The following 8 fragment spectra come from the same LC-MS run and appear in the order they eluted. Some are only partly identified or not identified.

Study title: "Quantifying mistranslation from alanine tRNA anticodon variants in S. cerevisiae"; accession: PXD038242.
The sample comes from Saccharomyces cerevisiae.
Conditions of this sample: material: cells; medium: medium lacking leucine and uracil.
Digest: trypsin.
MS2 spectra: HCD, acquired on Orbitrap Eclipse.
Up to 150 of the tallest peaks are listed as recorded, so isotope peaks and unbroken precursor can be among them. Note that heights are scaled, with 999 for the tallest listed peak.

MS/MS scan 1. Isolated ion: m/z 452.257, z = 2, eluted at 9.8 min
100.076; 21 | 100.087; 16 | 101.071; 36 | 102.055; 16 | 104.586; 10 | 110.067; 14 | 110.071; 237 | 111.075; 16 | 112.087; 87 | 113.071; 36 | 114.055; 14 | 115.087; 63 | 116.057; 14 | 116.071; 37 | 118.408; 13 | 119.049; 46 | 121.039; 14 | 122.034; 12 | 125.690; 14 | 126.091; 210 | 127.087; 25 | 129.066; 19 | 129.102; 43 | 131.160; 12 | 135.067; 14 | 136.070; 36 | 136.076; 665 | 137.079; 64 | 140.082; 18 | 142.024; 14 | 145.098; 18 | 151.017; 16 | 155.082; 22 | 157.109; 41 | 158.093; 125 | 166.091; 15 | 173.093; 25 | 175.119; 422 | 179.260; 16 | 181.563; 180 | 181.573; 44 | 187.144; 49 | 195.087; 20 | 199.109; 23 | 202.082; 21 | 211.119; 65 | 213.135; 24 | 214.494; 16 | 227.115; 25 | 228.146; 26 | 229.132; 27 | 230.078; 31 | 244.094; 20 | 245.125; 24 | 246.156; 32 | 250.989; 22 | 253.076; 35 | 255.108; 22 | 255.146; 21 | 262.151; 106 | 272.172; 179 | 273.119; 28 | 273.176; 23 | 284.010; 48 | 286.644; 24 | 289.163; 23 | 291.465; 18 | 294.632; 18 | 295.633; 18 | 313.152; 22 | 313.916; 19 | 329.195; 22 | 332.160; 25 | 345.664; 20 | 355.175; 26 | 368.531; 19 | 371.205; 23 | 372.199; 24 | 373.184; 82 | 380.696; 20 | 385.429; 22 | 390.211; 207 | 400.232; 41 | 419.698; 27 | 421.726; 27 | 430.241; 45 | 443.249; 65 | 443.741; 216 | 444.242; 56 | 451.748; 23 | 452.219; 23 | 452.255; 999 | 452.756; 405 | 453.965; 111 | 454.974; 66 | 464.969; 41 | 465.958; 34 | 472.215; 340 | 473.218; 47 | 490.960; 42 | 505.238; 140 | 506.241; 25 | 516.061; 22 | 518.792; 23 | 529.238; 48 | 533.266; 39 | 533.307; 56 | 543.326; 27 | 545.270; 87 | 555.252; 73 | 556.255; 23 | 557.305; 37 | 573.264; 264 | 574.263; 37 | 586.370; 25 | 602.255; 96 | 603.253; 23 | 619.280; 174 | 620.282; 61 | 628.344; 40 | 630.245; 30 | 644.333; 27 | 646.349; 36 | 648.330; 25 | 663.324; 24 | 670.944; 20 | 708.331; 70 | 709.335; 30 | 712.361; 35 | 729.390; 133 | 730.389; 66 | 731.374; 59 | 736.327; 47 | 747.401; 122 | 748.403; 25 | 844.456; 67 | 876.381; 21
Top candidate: RVDSVATR (prob. 0.90)
Formula: C36H66N14O13 | Monoisotopic mass: 902.4934 Da | Measured neutral mass: 902.499 Da
Fragment matches: [(112.087, "immonium R-NH3"), (157.109, "y1-H2O"), (158.093, "y1-NH3"), (175.119, "y1"), (329.195, "y3-H2O"), (371.205, "b3"), (443.249, "prec-H2O++"), (443.741, "prec-NH3++"), (444.242, "prec-NH3++ isotope"), (452.255, "prec++"), (452.756, "prec++ isotope"), (533.307, "y5"), (557.305, "b5"), (628.344, "b6"), (648.330, "y6"), (712.361, "b7-NH3"), (729.390, "b7"), (730.389, "b7 isotope"), (747.401, "y7"), (748.403, "y7 isotope")]

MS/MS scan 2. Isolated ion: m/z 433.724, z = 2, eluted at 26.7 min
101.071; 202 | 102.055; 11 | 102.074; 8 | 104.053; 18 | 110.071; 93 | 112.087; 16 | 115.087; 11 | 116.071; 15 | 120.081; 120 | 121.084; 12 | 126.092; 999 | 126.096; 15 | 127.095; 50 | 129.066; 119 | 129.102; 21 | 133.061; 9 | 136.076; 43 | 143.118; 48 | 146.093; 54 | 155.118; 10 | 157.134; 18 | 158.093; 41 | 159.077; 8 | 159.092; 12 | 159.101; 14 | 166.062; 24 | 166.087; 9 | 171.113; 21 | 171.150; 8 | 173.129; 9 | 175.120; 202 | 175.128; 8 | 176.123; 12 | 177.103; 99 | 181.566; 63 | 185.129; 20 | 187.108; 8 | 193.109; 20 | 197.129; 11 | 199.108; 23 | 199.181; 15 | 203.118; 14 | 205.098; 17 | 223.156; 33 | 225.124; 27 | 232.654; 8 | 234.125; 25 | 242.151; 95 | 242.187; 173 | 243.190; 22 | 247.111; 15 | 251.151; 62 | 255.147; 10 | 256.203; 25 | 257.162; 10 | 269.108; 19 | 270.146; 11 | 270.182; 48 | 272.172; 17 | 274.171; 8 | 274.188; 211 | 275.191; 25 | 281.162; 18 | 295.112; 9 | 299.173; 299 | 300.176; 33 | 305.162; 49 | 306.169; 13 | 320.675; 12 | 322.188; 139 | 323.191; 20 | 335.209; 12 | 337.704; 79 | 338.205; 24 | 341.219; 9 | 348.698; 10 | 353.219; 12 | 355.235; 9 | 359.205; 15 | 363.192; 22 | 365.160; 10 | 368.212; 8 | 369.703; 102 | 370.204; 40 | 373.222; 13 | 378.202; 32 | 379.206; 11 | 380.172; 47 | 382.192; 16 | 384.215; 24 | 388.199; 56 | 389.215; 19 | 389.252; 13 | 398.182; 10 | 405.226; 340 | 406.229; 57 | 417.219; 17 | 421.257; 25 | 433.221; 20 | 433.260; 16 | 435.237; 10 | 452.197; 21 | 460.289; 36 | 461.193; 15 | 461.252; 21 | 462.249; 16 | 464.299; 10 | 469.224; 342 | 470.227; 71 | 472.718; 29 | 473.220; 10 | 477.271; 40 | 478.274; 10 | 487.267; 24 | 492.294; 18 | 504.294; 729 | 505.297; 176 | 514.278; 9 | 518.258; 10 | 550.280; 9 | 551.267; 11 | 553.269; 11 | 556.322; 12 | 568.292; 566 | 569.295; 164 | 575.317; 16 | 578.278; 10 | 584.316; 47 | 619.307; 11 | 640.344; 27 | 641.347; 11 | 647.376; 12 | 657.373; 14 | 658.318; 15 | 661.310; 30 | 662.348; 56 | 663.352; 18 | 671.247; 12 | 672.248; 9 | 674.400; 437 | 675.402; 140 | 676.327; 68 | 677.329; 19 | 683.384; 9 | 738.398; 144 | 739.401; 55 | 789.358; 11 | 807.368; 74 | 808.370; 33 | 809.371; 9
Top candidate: GFSDATIR (prob. 0.70) or something else (prob. 0.30)
Measured neutral mass: 865.433 Da
Fragment matches: [(112.087, "immonium R-NH3"), (120.081, "immonium F"), (121.084, "immonium F isotope"), (158.093, "y1-NH3"), (175.120, "y1"), (176.123, "y1 isotope"), (177.103, "a2"), (205.098, "b2"), (389.252, "y3"), (460.289, "y4"), (575.317, "y5"), (662.348, "y6"), (663.352, "y6 isotope")]

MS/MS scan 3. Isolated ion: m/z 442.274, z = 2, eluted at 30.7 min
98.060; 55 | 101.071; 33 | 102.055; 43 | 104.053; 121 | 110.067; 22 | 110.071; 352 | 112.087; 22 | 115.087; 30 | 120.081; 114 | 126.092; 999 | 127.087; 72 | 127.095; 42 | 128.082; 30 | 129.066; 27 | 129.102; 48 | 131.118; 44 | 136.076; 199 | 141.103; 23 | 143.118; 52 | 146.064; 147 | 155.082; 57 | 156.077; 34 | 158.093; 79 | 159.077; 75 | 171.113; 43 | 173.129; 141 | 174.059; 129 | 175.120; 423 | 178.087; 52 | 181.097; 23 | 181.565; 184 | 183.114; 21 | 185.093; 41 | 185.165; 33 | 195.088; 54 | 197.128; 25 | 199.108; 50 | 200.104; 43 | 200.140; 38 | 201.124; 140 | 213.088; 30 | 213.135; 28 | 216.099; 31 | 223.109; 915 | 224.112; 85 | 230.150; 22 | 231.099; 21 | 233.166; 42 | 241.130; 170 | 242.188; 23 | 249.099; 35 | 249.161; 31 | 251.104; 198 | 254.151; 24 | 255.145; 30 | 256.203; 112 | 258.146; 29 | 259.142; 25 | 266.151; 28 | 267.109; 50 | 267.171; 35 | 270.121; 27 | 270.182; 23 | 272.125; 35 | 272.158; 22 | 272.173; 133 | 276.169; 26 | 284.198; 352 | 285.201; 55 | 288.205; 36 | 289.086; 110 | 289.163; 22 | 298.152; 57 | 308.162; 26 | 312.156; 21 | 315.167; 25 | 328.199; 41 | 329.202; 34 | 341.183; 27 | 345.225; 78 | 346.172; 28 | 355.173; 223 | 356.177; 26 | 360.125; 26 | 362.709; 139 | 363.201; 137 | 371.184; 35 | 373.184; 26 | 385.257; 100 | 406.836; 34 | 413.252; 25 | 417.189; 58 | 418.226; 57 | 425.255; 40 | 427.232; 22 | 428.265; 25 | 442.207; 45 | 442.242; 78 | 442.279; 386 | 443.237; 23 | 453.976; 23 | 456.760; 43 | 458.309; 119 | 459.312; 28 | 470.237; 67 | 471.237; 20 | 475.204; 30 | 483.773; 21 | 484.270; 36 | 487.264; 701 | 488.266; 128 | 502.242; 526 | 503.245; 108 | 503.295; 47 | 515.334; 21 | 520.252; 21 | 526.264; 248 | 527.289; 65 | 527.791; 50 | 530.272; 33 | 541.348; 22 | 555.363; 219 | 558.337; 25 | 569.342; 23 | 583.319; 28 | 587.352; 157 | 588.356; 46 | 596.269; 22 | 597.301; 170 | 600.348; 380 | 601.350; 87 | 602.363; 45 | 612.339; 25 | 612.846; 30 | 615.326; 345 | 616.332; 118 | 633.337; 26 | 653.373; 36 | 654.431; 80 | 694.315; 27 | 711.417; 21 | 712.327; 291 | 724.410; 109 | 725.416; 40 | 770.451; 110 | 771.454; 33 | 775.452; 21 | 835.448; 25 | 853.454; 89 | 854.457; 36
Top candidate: LK[+42.0106]IPTNR (prob. 0.70) or something else (prob. 0.30)
Measured neutral mass: 882.533 Da
Fragment matches: [(112.087, "immonium R-NH3"), (126.092, "immonium K(ac)-NH3"), (127.095, "immonium K(ac)-NH3 isotope"), (143.118, "immonium K(ac)"), (158.093, "y1-NH3"), (175.120, "y1"), (256.203, "a2"), (267.171, "b2-NH3"), (284.198, "b2"), (285.201, "b2 isotope"), (289.163, "y2"), (373.184, "y3-NH3"), (470.237, "y4-NH3"), (471.237, "y4-NH3 isotope"), (487.264, "y4"), (488.266, "y4 isotope"), (583.319, "y5-NH3"), (600.348, "y5"), (601.350, "y5 isotope"), (770.451, "y6"), (771.454, "y6 isotope")]

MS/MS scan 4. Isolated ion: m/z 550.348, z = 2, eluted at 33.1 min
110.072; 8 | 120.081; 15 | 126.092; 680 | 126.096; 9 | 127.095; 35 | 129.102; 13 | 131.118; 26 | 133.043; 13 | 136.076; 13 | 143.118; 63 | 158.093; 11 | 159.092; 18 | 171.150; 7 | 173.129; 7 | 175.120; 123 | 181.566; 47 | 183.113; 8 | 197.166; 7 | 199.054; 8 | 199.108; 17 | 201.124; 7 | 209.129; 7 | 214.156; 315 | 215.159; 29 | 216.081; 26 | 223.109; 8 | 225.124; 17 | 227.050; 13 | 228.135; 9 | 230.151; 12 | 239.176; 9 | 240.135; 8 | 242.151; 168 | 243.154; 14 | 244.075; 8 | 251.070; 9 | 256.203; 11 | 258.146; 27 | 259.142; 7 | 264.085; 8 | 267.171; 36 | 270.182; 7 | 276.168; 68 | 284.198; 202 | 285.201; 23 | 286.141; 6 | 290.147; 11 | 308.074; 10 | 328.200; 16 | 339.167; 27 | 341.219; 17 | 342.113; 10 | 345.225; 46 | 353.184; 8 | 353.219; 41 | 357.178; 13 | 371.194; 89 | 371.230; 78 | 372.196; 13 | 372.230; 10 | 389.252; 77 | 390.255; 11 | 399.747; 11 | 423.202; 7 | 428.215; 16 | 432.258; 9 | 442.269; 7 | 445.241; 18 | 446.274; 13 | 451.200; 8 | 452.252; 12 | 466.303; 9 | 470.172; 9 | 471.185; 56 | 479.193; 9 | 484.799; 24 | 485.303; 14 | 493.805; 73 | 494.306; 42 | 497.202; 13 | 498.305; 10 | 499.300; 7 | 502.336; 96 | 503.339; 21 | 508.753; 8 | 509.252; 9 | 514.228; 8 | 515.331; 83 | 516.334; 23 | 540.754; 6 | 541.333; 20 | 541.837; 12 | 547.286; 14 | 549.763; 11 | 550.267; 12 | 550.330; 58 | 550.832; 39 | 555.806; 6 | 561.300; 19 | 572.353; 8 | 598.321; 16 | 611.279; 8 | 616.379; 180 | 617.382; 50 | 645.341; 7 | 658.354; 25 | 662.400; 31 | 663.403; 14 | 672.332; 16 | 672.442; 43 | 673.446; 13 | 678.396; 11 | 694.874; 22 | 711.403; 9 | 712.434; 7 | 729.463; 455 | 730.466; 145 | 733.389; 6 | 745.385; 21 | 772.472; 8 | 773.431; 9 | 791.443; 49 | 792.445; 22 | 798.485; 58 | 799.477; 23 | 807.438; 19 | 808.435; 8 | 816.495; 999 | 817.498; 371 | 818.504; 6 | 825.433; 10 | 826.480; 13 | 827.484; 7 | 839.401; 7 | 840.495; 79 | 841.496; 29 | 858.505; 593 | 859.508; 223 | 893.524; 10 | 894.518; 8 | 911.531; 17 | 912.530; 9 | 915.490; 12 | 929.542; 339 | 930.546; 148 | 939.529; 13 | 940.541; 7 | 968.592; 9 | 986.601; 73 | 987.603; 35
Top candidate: IGIADKILTR (prob. 0.90)
Formula: C49H90N14O14 | Monoisotopic mass: 1098.6761 Da | Measured neutral mass: 1098.681 Da
Fragment matches: [(143.118, "a2"), (158.093, "y1-NH3"), (175.120, "y1"), (242.151, "internal-GIA"), (243.154, "internal-GIA isotope"), (256.203, "a3"), (259.142, "y2-NH3"), (276.168, "y2"), (284.198, "b3"), (285.201, "b3 isotope"), (357.178, "internal-GIAD"), (389.252, "y3"), (390.255, "y3 isotope"), (399.747, "y7-H2O++"), (452.252, "b5-H2O"), (484.799, "y9-H2O++"), (485.303, "y9-H2O++ isotope"), (493.805, "y9++"), (494.306, "y9++ isotope"), (502.336, "y4"), (503.339, "y4 isotope"), (798.485, "y7-H2O"), (799.477, "y7-NH3"), (816.495, "y7"), (817.498, "y7 isotope"), (818.504, "y7 2nd isotope"), (968.592, "y9-H2O"), (986.601, "y9"), (987.603, "y9 isotope")]

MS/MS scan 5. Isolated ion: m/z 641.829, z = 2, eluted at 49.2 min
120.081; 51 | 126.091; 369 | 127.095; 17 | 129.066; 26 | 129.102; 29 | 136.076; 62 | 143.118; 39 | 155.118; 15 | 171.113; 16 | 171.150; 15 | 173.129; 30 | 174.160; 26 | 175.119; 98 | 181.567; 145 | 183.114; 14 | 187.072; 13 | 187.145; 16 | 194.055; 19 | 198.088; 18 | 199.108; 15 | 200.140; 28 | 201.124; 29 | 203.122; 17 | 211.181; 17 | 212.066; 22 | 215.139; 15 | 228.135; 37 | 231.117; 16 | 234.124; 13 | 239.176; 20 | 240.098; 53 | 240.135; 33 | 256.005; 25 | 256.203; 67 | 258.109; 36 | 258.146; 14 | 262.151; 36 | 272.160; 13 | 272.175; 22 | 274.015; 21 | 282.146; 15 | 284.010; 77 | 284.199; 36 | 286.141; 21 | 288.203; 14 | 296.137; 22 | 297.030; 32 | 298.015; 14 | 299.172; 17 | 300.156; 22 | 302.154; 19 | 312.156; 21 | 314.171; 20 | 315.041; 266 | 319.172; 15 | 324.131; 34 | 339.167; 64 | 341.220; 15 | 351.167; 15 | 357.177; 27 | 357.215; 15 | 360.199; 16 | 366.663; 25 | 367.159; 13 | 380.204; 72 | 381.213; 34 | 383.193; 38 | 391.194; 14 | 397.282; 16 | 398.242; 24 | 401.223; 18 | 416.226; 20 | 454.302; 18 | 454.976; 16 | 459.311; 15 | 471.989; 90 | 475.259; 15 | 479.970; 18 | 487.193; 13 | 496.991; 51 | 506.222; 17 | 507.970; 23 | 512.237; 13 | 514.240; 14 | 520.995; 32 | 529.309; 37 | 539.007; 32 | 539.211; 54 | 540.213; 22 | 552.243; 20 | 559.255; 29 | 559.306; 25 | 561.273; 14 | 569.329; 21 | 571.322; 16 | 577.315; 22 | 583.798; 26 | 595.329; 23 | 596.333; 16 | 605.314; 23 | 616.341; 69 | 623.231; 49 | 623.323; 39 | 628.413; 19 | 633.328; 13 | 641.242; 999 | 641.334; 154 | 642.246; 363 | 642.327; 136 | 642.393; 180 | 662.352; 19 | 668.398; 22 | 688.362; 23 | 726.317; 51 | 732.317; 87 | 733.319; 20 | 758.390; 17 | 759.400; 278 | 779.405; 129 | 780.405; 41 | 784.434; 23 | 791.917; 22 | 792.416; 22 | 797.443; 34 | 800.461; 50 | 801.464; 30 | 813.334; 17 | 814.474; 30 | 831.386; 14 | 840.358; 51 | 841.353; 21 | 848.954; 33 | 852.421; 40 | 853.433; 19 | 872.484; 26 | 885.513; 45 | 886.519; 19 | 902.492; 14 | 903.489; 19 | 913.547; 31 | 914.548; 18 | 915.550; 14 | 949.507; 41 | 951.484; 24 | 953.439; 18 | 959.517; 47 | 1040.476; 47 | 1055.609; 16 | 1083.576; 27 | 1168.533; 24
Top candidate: ADFK[+42.0106]YSPLGSR (prob. 0.90)
Formula: C58H87N15O18 | Monoisotopic mass: 1281.6354 Da | Measured neutral mass: 1281.643 Da
Fragment matches: [(120.081, "immonium F"), (126.091, "immonium K(ac)-NH3"), (127.095, "immonium K(ac)-NH3 isotope"), (136.076, "immonium Y"), (143.118, "immonium K(ac)"), (175.119, "y1"), (187.072, "b2"), (262.151, "y2"), (319.172, "y3"), (475.259, "y8++"), (529.309, "y5"), (616.341, "y6"), (779.405, "y7"), (780.405, "y7 isotope"), (949.507, "y8")]

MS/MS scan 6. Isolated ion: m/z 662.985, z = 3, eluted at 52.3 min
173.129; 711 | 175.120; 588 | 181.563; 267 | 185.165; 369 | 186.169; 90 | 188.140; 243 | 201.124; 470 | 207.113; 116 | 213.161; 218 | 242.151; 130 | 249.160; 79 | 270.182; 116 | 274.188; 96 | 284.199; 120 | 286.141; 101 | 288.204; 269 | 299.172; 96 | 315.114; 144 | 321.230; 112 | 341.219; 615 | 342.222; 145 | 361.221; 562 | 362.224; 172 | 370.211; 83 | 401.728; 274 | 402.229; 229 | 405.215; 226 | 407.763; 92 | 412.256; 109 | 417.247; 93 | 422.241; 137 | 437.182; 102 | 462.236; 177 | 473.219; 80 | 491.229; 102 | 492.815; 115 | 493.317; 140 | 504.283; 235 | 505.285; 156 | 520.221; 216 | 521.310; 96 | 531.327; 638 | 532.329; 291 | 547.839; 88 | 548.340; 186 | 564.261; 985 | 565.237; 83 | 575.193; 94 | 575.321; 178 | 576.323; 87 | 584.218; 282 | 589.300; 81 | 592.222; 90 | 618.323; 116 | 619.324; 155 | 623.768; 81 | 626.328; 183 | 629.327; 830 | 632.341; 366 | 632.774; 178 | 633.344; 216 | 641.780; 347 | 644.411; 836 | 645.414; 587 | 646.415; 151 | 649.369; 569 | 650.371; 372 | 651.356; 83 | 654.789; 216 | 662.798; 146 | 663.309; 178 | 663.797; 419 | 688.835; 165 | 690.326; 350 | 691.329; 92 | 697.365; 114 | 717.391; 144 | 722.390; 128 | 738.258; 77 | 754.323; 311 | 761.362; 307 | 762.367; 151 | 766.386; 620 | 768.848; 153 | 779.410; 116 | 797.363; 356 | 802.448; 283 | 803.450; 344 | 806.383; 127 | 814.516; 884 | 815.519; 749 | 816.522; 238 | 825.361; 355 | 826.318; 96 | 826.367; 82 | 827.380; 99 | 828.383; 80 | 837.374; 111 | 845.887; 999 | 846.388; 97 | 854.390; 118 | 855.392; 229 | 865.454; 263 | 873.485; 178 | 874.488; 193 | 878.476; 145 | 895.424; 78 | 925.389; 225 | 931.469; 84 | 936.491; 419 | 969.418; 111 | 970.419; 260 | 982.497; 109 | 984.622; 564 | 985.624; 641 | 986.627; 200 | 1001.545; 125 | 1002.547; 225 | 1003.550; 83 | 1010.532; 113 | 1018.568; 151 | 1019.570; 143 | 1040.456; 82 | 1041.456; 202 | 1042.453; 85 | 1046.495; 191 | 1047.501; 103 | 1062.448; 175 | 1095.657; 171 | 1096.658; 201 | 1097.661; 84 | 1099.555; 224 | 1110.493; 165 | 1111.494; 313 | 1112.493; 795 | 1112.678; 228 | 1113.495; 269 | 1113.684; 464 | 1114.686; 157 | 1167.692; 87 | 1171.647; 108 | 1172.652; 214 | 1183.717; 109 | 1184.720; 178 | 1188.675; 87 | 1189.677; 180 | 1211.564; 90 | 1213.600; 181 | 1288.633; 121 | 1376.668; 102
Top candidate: unassigned
Measured neutral mass: 1985.933 Da

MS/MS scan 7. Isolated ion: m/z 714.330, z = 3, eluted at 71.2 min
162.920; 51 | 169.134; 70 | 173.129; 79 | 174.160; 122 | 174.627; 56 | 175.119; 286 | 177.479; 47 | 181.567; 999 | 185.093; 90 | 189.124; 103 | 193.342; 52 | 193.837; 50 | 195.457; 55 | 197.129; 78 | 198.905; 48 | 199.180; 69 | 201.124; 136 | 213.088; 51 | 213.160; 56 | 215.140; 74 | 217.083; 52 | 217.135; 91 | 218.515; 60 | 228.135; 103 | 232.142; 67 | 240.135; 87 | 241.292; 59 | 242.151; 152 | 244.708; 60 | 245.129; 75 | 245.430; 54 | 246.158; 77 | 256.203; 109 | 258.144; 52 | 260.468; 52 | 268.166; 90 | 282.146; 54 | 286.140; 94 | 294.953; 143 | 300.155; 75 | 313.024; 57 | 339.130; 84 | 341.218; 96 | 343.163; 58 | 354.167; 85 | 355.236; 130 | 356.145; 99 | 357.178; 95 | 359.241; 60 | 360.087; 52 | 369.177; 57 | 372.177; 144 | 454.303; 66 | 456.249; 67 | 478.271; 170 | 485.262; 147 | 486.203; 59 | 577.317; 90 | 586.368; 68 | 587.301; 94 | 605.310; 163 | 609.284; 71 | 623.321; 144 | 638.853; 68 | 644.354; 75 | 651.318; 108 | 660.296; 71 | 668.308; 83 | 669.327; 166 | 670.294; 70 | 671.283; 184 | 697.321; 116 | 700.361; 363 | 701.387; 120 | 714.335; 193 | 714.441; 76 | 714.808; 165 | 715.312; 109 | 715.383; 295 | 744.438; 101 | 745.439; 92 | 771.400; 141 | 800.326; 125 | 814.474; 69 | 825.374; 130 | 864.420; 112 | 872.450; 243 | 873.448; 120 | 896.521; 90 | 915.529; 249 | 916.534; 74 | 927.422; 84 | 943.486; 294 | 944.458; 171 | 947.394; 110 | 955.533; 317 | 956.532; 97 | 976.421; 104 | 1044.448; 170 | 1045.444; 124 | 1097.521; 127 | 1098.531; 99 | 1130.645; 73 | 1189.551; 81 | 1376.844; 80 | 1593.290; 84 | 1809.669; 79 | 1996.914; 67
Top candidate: IADFHDLDK[+42.0106]PFESMYDR (prob. 0.90)
Formula: C96H137N23O31S | Monoisotopic mass: 2139.9572 Da | Measured neutral mass: 2139.968 Da
Fragment matches: [(175.119, "y1"), (282.146, "b3-H2O"), (300.155, "b3"), (671.283, "y5"), (800.326, "y6"), (927.422, "b8"), (947.394, "y7"), (1044.448, "y8"), (1045.444, "y8 isotope"), (1097.521, "b9"), (1098.531, "b9 isotope")]

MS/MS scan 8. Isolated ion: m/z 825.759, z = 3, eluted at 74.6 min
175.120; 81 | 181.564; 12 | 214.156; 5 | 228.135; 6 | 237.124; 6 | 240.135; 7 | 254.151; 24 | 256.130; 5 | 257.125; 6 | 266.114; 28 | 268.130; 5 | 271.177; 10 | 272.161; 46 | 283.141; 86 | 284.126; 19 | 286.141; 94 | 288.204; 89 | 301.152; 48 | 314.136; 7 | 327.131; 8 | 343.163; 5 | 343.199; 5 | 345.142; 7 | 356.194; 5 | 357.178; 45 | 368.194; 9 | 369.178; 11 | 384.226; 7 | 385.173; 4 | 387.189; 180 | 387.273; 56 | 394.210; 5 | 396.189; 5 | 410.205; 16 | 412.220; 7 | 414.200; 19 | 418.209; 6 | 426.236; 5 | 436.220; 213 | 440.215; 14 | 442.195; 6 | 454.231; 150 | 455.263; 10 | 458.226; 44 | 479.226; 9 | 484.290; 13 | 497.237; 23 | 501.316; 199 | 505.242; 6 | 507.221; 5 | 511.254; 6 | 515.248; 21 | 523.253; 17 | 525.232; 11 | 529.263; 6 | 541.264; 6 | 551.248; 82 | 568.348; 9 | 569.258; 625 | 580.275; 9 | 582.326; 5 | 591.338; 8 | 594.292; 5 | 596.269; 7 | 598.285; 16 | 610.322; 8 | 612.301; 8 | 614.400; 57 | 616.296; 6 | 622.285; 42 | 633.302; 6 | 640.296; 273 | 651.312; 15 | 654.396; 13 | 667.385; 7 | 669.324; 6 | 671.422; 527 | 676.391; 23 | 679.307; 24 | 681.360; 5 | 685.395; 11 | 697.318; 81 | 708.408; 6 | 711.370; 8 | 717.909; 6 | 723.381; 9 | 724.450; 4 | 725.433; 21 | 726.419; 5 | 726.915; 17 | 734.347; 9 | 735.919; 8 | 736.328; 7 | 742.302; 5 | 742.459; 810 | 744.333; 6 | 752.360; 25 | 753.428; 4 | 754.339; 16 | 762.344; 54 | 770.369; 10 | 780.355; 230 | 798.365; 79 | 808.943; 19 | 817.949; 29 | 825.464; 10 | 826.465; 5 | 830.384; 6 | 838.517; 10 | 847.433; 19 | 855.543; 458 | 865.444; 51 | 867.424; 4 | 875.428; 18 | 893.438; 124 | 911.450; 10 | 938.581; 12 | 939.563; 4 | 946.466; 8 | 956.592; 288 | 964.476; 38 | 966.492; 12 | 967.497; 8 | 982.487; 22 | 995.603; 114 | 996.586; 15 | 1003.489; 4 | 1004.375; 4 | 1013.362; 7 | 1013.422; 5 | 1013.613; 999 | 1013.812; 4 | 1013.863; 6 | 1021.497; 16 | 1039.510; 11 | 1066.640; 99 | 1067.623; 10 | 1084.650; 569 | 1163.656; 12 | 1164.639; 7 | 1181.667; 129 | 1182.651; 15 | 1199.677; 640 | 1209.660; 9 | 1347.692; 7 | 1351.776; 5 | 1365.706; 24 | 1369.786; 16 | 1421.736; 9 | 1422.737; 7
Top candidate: not identified
Measured neutral mass: 2474.255 Da